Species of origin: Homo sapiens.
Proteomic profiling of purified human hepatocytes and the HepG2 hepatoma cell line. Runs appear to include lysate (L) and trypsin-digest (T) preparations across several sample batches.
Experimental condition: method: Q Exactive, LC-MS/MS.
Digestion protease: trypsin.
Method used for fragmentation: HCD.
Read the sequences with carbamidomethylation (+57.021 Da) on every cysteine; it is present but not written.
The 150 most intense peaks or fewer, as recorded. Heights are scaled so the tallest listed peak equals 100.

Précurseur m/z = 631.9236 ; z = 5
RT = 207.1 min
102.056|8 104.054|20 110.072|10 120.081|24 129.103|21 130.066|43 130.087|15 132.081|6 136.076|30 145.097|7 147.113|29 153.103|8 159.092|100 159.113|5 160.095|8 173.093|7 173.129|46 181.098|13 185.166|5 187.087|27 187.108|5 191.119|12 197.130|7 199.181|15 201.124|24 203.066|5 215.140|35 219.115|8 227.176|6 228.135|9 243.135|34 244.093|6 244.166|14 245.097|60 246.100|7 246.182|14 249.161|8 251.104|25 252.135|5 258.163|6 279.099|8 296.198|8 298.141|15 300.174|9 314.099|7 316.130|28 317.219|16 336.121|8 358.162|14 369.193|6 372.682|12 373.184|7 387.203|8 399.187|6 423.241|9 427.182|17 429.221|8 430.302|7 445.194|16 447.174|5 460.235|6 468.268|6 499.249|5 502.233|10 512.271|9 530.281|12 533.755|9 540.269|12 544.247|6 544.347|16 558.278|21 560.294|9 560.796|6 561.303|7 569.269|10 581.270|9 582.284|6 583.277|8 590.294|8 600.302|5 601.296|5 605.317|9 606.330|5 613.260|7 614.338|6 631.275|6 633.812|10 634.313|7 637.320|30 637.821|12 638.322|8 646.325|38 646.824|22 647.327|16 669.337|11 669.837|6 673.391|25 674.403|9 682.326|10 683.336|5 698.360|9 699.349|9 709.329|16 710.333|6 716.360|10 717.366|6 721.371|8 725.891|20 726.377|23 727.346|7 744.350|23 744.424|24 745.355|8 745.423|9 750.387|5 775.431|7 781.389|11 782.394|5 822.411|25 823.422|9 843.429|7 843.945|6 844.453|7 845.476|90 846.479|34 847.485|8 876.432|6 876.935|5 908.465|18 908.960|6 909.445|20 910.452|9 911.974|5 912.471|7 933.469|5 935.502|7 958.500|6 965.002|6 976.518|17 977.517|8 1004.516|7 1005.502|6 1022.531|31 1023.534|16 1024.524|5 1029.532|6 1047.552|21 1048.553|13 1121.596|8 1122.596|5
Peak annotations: 147.113 = y(1), 246.182 = y(2), 317.219 = y(3), 159.113 = y(3)++, 430.302 = y(4), 544.347 = y(5), 673.391 = y(6), 744.424 = y(7), 845.476 = y(8), 423.241 = y(8)++, 976.518 = y(9), 1047.552 = y(10), 646.325 = y(12)++, 243.135 = b(2), 358.162 = b(3), 445.194 = b(4), 558.278 = b(5), 843.429 = b(7), 876.432 = b(15)++, 129.103 = y(1)-H2O, 130.087 = y(1)-NH3, 958.500 = y(9)-H2O, 637.320 = y(12)-H2O++, 427.182 = b(4)-H2O, 540.269 = b(5)-H2O, 215.140 = a(2), 530.281 = a(5), 145.097 = internal TA-CO, 173.093 = internal TA, 173.129 = internal SL-CO, 187.108 = internal VS, 201.124 = internal SL, 203.066 = internal DS, 228.135 = internal VQ, 244.093 = internal DQ, 245.097 = internal PM(+15.99), 369.193 = internal SLW-H2O, 387.203 = internal SLW, 447.174 = internal PM(+15.99)AM, 502.233 = internal DSLW, 102.056 = Imm-E, 104.054 = Imm-M, 110.072 = Imm-H, 159.092 = Imm-W, 160.095 = Imm-W 13C, 246.100 = internal PM(+15.99) 13C, 637.821 = y(12)-H2O++ 13C, 638.322 = y(12)-H2O++ 13C2, 646.824 = y(12)++ 13C, 647.327 = y(12)++ 13C2, 745.423 = y(7) 13C, 846.479 = y(8) 13C, 847.485 = y(8) 13C2, 876.935 = b(15)++ 13C, 977.517 = y(9) 13C, 1048.553 = y(10) 13C
Sequence: LEDSLWVSLTDQHVQLPM(+15.99)AMTAENLAVK (confident, 99%)
PTMs: oxidation on M18
Monoisotopic mass: 3154.5679 Da
Error: +4.4 ppm
Cleavages seen: 17 of 27
From protein: 3-ketoacyl-CoA thiolase, mitochondrial (ACAA2, P42765)
Taxon: Homo sapiens